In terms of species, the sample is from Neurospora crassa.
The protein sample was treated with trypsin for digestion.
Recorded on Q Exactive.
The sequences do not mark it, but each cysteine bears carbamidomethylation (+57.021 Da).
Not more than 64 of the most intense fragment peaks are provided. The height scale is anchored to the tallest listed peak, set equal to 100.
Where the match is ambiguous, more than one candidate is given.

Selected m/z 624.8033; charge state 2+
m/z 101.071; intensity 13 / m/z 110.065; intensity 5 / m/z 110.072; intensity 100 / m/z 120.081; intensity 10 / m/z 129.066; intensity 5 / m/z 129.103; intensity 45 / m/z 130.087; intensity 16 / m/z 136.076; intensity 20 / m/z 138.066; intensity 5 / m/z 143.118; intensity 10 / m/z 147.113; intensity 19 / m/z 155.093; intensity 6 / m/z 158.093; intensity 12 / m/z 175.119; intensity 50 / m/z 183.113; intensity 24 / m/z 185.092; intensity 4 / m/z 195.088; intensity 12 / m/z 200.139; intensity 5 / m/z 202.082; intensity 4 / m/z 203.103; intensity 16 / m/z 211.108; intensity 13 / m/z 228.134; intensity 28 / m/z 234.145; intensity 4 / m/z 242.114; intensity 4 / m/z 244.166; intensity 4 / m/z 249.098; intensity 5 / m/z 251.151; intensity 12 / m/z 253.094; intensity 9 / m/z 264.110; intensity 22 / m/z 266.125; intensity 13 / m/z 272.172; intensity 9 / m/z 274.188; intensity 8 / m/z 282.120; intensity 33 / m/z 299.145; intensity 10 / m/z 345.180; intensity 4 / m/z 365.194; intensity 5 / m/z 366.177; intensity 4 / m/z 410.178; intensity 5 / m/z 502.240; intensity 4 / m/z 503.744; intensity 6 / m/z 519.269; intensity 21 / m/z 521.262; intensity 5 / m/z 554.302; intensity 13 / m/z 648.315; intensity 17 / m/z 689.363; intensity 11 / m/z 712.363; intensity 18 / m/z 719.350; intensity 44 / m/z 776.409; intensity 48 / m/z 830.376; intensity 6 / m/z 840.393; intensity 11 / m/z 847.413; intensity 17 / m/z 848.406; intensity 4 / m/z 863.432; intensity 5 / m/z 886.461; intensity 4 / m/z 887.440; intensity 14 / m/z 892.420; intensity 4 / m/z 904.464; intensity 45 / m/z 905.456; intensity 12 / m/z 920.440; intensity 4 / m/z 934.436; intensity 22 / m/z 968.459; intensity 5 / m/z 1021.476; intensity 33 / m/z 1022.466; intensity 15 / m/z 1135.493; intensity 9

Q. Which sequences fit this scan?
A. LNSSQAENMVR
Certainty: very strong, 99%
Runners-up: none in contention

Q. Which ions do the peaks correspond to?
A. 101.071: immonium Q, 158.093: y1-NH3, 175.119: y1, 200.139: a2, 211.108: b2-NH3, 228.134: b2, 274.188: y2, 502.240: y4-NH3, 519.269: y4, 648.315: y5, 719.350: y6, 830.376: y7-NH3, 847.413: y7, 934.436: y8, 1021.476: y9

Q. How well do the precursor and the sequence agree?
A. With a calculated m/z of 624.8037, the error comes to -0.6 ppm.

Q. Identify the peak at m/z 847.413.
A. At m/z 847.413: y7, corresponding to the last 7 residues (QAENMVR), charge 1+.